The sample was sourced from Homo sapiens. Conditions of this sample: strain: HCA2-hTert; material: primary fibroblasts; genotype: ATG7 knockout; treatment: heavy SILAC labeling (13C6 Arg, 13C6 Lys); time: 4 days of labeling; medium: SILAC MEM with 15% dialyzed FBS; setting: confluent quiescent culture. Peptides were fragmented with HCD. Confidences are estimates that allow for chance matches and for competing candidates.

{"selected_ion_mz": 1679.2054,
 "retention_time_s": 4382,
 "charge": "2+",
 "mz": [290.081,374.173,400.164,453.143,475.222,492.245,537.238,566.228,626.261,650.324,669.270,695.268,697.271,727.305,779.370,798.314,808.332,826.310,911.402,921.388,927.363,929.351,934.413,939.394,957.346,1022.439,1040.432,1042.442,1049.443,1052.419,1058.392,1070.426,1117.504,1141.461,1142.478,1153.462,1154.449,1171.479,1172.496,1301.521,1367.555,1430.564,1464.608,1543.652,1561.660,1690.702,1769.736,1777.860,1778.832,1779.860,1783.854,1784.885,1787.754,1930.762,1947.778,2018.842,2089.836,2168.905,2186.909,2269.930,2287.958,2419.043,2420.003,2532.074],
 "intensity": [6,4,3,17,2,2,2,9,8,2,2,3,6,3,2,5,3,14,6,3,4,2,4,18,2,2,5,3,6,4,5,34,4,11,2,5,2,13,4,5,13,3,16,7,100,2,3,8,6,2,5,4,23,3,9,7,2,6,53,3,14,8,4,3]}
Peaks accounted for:
b2	290.081
internal-LME	374.173
internal-PAAC[Carbamidomethyl]	400.164
b3	453.143
internal-ELMT	475.222
internal-PPPEA	492.245
internal-EYLM	537.238
b4	566.228
internal-PAAC[Carbamidomethyl]PE	626.261
a5	669.270
b5	697.271
a6	798.314
b6	826.310
a7	911.402
b7-H2O	921.388
b7	939.394
a8	1042.442
b8-H2O	1052.419
b8	1070.426
y10	1141.461
b9-H2O	1153.462
b9	1171.479
y12	1367.555
y13	1464.608
y14-H2O	1543.652
y14	1561.660
y15	1690.702
y16-H2O	1769.736
y16	1787.754
y17	1947.778
y18	2018.842
y19	2089.836
y20-H2O	2168.905
y20	2186.909
b20-H2O	2269.930
b20	2287.958
y23	2532.074
Peptide call: C[Carbamidomethyl]EYLMELMTPAAC[Carbamidomethyl]PEPPPEAPTEDDHDEL [99%]
Modifications: carbamidomethylation on C1 and carbamidomethylation on C13 | Formula: C142H213N33O53S4 | Theoretical neutral mass: 3356.3869 Da | Mass error: +2.8 ppm | Share of listed intensity explained: 81% | Bond coverage: 18 of 28